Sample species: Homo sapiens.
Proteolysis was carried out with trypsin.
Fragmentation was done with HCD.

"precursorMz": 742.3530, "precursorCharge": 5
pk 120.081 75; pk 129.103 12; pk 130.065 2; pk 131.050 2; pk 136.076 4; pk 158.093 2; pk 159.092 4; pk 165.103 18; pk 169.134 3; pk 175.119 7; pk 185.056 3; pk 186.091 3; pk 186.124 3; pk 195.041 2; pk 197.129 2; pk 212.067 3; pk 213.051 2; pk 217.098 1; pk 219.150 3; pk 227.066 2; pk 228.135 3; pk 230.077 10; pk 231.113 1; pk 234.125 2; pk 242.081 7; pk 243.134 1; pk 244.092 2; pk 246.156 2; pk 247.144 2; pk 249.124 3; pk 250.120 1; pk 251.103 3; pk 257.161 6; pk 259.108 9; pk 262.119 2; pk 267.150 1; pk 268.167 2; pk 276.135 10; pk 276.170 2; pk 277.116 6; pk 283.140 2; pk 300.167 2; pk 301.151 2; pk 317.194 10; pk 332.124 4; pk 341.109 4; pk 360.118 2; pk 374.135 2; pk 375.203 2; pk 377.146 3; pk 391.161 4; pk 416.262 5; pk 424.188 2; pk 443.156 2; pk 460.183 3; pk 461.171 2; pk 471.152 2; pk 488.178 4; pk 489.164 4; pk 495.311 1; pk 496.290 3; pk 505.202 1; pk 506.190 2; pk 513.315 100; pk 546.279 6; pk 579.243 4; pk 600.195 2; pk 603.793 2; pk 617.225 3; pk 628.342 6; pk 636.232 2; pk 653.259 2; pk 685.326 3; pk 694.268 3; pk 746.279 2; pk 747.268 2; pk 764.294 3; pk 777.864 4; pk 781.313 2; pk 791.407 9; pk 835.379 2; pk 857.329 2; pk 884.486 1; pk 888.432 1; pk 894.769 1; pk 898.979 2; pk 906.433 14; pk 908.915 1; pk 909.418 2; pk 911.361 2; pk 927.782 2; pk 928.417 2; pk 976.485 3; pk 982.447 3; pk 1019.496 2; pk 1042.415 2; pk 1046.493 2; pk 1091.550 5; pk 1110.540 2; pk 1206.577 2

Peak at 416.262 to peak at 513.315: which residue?
That is a gap of 97.053, so it matches proline (P) (residue mass 97.053).

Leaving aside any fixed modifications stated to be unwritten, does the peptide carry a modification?
No, nothing to report.

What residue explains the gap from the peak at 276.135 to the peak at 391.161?
Spacing 115.026 -> aspartate (D), residue mass 115.027.

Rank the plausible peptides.
FQDNFEFVQWFKKFFDANYDGKDYDPVAAR (confidence 99%)

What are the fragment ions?
513.32: y5
120.08: Imm-F
906.43: y8
230.08: internal DN
276.14: b2
317.19: y3
259.11: b2-NH3
791.41: y7
175.12: y1
628.34: y6
257.16: y5(2+)
546.28: y10(2+)
277.12: internal FE
416.26: y4
1091.55: y10
488.18: b4-NH3
159.09: Imm-W
777.86: y14(2+)
136.08: Imm-Y
391.16: b3
186.12: internal GK
249.12: internal FE-CO
377.15: internal DNF
764.29: b6-NH3
982.45: y17(2+)
169.13: internal PV-CO
219.15: internal FV-CO
685.33: y12(2+)
228.14: internal VQ
496.29: y5-NH3
976.49: y24(3+)
1206.58: y11
835.38: y15(2+)
909.42: y16(2+) M+1
276.17: internal FK
603.79: y11(2+)
234.13: internal NF-CO
246.16: y2
424.19: internal FEF
375.20: internal FVQ
374.14: b3-NH3
197.13: internal PV
268.17: internal PVA
244.09: internal QD
506.19: internal DNFE
301.15: internal DGK
300.17: y3-NH3
1110.54: y19(2+)
158.09: y1-NH3
262.12: internal NF
247.14: internal FV
1046.49: y18(2+)
1019.50: y25(3+)
911.36: b7-NH3
781.31: b6
908.92: y16(2+)
505.20: b4

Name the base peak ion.
Identity of m/z 513.315: y5 - the last 5 residues (PVAAR), charge 1+.

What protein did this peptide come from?
Microtubule-associated protein RP/EB family member 1 (MAPRE1, Q15691), residues 101 to 130.

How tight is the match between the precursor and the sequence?
The m/z should be 742.3504 in theory, so the error is +3.5 ppm.

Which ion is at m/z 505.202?
The peak at m/z 505.202 comes from b4, that is, the first 4 residues (FQDN), charge 1+.